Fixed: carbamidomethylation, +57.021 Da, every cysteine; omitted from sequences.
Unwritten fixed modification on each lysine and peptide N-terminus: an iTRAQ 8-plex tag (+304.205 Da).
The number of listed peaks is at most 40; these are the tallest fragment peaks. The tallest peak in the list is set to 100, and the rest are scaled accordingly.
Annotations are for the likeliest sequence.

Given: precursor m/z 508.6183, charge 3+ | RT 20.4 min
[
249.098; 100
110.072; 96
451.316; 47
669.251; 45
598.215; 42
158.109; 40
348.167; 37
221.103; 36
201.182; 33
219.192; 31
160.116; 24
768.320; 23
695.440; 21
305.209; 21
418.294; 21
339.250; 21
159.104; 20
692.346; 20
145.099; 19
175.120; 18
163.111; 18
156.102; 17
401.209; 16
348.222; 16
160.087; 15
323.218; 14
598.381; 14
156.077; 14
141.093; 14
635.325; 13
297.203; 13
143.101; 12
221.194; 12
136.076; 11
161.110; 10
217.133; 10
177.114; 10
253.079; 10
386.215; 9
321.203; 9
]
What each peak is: {"451.32": "y1 +K", "598.38": "y2 +F", "695.44": "y3 +P", "348.22": "y3++", "635.33": "b3 +SQD", "692.35": "b4 +G", "110.07": "immonium H", "305.21": "whole tag"}
Top candidate: SQDGHPFK (0.98)
Modifications: only the fixed ones
Formula: C54[13C]14H106N18[15N]2O19
Calculated mass: 1522.8353 Da
Cleavages seen: 5 of 7
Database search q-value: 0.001
From protein: Reticulon-like protein (C7M84_004847, A0A3R7M9D9)
Residues: 37-44
Neutral mass: 1522.833 Da

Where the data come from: The biological source of the sample is Penaeus vannamei. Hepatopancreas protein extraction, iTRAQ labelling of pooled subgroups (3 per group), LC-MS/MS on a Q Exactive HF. Conditions of this sample: material: hepatopancreas; treatment: white spot syndrome virus infection; time: 12 h post infection. The protease used was trypsin. Spectrometer: Q Exactive HF.